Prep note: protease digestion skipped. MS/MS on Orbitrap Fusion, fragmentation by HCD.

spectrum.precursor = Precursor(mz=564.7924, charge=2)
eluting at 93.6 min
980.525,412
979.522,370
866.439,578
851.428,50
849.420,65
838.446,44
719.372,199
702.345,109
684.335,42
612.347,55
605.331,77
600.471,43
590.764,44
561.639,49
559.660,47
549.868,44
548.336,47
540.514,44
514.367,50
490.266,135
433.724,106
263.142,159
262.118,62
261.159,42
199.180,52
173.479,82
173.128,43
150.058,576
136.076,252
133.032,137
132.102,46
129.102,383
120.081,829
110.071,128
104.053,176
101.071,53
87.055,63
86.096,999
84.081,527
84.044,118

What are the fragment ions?
imm(K-NH3) = 84.08; imm(L/I) = 86.10; imm(N) = 87.06; imm(M) = 104.05; imm(F) = 120.08; y1 = 150.06; internal-FL = 261.16; internal-FN = 262.12; y2 = 263.14; b7²⁺ = 433.72; b8²⁺ = 490.27; b5 = 605.33; b6-NH3 = 702.35; b6 = 719.37; a7 = 838.45; b7-NH3 = 849.42; b7 = 866.44; b8 = 979.52; b8 M+1 = 980.53

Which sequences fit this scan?
KLTDFNFLM - 99%

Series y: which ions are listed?
y1 and y2.

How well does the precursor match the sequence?
With a calculated m/z of 564.7915, the error comes to +1.5 ppm.

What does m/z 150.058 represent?
The ion y1 gives the peak at m/z 150.058; it corresponds to the last residue (M), charge 1+.

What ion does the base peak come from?
That peak, m/z 86.096, is imm(L/I): the immonium ion of leucine or isoleucine.